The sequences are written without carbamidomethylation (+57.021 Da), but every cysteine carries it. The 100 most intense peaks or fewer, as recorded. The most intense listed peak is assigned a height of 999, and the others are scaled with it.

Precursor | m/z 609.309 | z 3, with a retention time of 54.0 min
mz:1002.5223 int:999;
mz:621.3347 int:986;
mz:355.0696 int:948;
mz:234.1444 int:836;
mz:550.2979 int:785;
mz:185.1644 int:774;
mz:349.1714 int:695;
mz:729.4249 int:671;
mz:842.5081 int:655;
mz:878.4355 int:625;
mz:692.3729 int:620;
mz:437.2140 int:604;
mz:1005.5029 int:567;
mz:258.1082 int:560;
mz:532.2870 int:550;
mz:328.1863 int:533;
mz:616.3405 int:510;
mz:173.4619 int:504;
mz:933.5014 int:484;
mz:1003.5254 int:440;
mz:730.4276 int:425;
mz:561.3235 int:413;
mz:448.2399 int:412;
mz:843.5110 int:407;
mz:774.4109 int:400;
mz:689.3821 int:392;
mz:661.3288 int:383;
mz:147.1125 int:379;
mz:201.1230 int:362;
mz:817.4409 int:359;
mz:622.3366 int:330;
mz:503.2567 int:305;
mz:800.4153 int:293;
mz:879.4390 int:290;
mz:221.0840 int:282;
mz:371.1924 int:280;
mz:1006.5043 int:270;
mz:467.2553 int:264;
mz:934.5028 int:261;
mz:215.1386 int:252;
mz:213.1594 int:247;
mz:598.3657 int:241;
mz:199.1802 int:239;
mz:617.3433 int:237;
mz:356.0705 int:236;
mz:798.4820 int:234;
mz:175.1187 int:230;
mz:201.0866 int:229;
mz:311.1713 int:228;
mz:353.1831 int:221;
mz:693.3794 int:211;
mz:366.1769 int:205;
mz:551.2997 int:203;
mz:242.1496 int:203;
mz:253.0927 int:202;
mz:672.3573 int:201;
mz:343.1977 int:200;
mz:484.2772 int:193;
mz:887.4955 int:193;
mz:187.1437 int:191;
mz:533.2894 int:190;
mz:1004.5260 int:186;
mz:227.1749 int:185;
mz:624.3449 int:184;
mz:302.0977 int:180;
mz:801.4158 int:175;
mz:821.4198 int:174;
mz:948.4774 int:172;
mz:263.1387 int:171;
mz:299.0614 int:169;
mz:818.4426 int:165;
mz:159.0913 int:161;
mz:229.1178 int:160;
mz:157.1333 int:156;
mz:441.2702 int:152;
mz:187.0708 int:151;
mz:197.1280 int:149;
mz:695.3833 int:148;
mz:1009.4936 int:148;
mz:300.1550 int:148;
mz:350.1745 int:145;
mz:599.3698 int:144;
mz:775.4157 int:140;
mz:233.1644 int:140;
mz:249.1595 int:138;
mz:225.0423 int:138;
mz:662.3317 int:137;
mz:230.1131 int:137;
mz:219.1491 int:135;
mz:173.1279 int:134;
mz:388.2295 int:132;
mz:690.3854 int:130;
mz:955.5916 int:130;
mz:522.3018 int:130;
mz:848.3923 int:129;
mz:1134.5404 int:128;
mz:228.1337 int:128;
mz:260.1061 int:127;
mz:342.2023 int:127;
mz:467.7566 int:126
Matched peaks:
147.11	y1
234.14	y2
349.17	y3
448.24	y4
561.32	y5
689.38	y6
817.44	y7
948.48	y8
1005.50	y9
503.26	y9^2+
1134.54	y10
253.09	b2
366.18	b3
437.21	b4
550.30	b5
621.33	b6
311.17	b6^2+
692.37	b7
821.42	b8
878.44	b9
672.36	y6-17
800.42	y7-17
532.29	b5-18
522.30	a5
258.11	internal AEG
300.16	internal DLA
328.19	internal LVD
350.17	y3 iso1
533.29	b5-18 iso1
551.30	b5 iso1
622.34	b6 iso1
690.39	y6 iso1
693.38	b7 iso1
801.42	y7-17 iso1
818.44	y7 iso1
879.44	b9 iso1
1006.50	y9 iso1
ID: HDLAIAAEGMQQLVDSK (low); or HDLALAAEGMQQLVDSK (low)
The sequence fits with Ile and with Leu.

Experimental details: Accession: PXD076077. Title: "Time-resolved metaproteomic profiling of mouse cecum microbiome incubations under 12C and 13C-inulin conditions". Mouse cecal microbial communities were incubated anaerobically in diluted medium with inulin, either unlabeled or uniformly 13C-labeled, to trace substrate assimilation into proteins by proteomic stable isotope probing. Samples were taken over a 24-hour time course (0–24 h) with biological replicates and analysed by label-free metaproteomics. The protease used was trypsin. The instrument in this experiment was Orbitrap Fusion; ions were fragmented by HCD.